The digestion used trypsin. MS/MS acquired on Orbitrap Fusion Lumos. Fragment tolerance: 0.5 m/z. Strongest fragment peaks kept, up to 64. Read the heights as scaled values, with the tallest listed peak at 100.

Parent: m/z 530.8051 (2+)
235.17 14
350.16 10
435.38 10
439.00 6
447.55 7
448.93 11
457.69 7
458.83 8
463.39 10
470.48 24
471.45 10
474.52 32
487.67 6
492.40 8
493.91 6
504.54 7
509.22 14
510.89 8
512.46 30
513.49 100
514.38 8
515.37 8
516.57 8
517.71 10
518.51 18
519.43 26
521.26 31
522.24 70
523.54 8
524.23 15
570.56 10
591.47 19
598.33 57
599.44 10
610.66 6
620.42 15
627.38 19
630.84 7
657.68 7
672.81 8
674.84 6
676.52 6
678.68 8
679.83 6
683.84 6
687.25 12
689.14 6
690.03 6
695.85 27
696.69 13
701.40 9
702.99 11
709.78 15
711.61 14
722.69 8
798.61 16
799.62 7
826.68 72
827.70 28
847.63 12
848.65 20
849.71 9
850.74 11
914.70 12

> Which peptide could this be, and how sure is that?
YADLQPILK (99%)

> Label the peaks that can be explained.
ion	m/z
y7	826.68
precursor-H2O++	522.24
y5	598.33
y7 M+1	827.70
y4	470.48
b5	591.47
b2	235.17
y6	711.61
b8	914.70
b3	350.16
y4 M+1	471.45
y5 M+1	599.44
b4	463.39

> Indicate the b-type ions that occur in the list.
b2, b3, b4, b5 and b8.

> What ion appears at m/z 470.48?
The m/z 470.48 peak is y4, meaning the last 4 residues (PILK), charge 1+.